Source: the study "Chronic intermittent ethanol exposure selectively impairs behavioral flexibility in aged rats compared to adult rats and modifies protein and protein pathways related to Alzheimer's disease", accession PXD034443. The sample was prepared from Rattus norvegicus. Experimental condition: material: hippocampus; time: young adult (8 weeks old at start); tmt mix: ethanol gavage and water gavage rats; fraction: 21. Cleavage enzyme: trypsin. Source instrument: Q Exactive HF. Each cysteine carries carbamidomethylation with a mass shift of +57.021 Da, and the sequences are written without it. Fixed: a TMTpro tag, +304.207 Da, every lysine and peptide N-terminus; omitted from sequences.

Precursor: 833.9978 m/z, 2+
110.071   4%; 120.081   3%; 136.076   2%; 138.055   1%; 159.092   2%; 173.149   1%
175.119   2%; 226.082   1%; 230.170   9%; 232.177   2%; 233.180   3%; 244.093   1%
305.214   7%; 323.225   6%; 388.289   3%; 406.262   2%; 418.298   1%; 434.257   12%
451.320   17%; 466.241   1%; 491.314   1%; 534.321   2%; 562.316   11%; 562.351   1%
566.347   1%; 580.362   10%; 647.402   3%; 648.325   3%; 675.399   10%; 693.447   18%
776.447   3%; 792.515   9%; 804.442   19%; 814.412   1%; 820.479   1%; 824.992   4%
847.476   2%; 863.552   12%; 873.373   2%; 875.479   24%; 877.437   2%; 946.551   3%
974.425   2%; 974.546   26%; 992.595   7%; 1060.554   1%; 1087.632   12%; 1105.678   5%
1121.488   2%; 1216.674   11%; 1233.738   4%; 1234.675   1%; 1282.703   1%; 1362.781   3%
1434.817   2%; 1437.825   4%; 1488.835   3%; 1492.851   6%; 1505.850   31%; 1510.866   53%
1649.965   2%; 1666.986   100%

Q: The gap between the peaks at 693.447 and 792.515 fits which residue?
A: Observed 99.068, residue mass 99.068, matched to valine (V).

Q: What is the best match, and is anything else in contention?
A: EQLEAVLEK, confident

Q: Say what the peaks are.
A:
- y1, 451.320
- y2, 580.362
- y3, 693.447
- y4, 792.515
- y5, 863.552
- y6, 992.595
- y7, 1105.678
- y8, 1233.738
- b1, 434.257
- b2, 562.316
- b3, 675.399
- b4, 804.442
- b5, 875.479
- b6, 974.546
- b7, 1087.632
- b8, 1216.674
- y2-H2O, 562.351
- a1, 406.262
- a2, 534.321
- a3, 647.402
- a4, 776.447
- a6, 946.551
- parent-H2O(2+), 824.992
- parent, 1666.986
- tag ion, 305.214

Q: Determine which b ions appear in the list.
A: b1, b2, b3, b4, b5, b6, b7 and b8.

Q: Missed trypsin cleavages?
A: No missed sites.